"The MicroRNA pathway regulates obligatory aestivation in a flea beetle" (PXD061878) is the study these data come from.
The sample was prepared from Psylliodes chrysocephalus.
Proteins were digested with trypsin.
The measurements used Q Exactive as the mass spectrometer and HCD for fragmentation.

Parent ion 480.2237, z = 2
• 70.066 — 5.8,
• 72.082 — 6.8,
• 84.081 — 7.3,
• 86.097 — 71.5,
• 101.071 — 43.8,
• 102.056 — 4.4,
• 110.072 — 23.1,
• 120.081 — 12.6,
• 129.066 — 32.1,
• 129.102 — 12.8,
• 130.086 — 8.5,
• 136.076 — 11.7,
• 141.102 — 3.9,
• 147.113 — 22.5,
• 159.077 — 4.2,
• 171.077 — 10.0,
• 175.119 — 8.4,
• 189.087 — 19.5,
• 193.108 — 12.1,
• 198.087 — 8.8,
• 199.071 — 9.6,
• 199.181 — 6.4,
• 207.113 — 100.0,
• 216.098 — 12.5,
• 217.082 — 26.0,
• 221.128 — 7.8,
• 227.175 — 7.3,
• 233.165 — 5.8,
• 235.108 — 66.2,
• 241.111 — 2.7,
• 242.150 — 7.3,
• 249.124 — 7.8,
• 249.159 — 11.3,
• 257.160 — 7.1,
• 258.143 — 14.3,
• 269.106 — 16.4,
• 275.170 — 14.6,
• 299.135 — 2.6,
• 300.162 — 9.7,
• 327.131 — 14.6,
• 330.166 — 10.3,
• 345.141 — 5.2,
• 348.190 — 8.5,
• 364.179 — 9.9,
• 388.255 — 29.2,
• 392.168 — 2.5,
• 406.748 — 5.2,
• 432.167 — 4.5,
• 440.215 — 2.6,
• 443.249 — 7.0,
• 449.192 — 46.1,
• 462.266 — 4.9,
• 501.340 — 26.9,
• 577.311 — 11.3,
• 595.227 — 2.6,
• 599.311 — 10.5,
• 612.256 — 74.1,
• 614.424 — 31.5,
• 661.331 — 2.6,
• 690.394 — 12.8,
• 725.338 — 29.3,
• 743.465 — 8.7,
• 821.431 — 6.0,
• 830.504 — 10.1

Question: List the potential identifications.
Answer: SFIYGGC[+57.0215]R 99%

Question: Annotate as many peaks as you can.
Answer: 207.113 a2, 612.256 y5, 86.097 imm L/I, 235.108 b2, 449.192 y4, 725.338 y6, 120.081 imm F, 136.076 imm Y, 348.190 b3, 175.119 y1, 432.167 y4-NH3, 595.227 y5-NH3, 392.168 y3

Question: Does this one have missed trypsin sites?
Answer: No, none.

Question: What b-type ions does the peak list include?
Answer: b2 and b3.

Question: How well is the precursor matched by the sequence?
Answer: The calculated value is m/z 480.2238, and the resulting error is -0.2 ppm.

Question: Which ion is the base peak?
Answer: Assignment for m/z 207.113: a2, i.e. the first 2 residues (SF), charge 1+, minus CO.